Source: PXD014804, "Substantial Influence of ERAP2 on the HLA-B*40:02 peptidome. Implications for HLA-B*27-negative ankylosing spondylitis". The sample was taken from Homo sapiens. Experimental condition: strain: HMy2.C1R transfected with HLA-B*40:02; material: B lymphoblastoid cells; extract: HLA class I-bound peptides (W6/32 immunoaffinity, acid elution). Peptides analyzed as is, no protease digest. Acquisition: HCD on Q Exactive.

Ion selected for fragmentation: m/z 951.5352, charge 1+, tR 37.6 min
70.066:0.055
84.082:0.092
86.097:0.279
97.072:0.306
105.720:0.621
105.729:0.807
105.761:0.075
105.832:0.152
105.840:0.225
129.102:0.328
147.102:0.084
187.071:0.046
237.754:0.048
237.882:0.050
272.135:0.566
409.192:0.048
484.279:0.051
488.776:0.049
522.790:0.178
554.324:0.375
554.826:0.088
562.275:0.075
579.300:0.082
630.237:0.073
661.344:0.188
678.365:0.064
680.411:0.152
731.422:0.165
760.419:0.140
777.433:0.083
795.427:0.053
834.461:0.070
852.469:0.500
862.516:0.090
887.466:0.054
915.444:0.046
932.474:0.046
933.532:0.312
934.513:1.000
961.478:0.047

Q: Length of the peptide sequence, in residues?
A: A total of 9 residues.

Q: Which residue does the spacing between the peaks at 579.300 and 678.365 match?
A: It works out to 99.065, which fits valine (V) (residue mass 99.068).

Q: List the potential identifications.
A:
- RDHAVVVGV	very strong, 99%

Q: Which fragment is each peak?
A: {"b_2": 272.14, "b_3": 409.19, "b_5-NH3": 562.28, "b_5": 579.30, "b_6-NH3": 661.34, "b_6": 678.37, "y_7": 680.41, "b_7-NH3": 760.42, "b_7": 777.43, "y_8": 795.43, "b_8": 834.46, "prec-H2O": 933.53, "prec-NH3": 934.51}